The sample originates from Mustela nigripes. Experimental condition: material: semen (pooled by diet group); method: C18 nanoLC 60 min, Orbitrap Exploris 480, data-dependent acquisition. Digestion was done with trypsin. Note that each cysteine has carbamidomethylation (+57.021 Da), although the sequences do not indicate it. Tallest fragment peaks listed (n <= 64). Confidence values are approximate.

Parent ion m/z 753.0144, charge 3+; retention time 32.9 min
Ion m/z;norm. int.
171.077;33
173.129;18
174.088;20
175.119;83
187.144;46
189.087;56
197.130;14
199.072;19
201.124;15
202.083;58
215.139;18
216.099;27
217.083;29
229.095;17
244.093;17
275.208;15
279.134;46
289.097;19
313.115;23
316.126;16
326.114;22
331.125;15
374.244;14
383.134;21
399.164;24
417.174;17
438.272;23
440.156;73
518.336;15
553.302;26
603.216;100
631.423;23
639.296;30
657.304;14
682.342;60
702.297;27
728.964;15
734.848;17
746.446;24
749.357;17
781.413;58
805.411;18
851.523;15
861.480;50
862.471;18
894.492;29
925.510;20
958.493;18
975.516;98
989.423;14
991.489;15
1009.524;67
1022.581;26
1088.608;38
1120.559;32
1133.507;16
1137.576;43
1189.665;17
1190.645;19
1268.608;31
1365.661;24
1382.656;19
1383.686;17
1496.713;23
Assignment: TSQNSELNNMQDLVEDYKK via the M+1 peak
How sure: fairly high, 90%
Runners-up: none
Modified residues: none
Elemental formula: C93H150N26O37S
Share of listed intensity explained: 32%
Neutral mass: 2256.021 Da (M+1 peak)
Order not shown by the fragments: T1-S2, Q3-E6
Interpreted peaks:
- 275.208: y2
- 438.272: y3
- 553.302: y4
- 682.342: y5
- 781.413: y6
- 894.492: y7
- 1009.524: y8
- 1137.576: y9
- 1268.608: y10
- 1382.656: y11
- 1496.713: y12
- 805.411: y13++
- 189.087: b2
- 1120.559: y9-NH3
- 1365.661: y11-NH3
- 171.077: b2-H2O
- 313.115: int. NSE-H2O
- 331.125: int. NSE
- 417.174: int. SQNS